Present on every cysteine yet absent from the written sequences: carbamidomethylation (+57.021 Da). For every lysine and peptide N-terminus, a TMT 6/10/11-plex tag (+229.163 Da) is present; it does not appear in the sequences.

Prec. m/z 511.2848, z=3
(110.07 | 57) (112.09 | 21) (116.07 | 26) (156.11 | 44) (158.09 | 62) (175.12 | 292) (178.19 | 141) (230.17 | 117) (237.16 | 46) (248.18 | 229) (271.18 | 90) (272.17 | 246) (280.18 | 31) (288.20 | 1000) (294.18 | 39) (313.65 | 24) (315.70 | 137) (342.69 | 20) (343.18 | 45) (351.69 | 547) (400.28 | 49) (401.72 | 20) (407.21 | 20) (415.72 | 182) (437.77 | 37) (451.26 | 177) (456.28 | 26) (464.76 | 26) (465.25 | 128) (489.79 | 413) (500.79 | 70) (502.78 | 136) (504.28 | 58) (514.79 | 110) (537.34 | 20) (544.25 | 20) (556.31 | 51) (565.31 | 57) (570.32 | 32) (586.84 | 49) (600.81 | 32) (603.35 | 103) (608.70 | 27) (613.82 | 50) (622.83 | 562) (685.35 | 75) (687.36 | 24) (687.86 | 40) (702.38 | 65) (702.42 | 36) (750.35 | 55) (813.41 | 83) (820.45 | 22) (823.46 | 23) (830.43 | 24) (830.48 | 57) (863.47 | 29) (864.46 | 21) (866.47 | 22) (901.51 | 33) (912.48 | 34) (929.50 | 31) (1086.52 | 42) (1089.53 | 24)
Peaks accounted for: R-NH3 immonium 112.09, y1-NH3 158.09, y1 175.12, cleaved tag 230.17, b2++ 237.16, y2-NH3 271.18, y2 288.20, b3++ 294.18, b4-H2O++ 342.69, b4-NH3++ 343.18, b4++ 351.69, b5-NH3++ 407.21, b5++ 415.72, b2-NH3 456.28, b6++ 465.25, y4 504.28, b7++ 514.79, b8-H2O++ 556.31, b8++ 565.31, b3-NH3 570.32, y5 603.35, b9-H2O++ 613.82, b9++ 622.83, b4-NH3 685.35, b4 702.38, y6 702.42, b5-NH3 813.41, b5 830.43, y7 830.48, a6 901.51, b6-NH3 912.48, b6 929.50
Plausible peptides:
1. SRNDQVVTDLR	0.99
Modifications: only the fixed ones | Formula: C60[13C]4H111N20[15N]O22 | Monoisotopic mass: 1530.8317 Da | Share of listed intensity explained: 64% | Backbone bonds with an ion: 9 of 10 | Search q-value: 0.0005 | Protein: Argininosuccinate lyase (ASL, P04424) | Protein positions: 112-122 | Protein's organism: Homo sapiens | Precursor neutral mass: 1530.833 Da | Residues the ladder does not order: S1-R2

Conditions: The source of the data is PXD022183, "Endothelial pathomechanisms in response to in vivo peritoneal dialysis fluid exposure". This sample is of Homo sapiens origin. Proteolytic enzyme: trypsin. The spectra come from Q Exactive, and fragmentation was by HCD.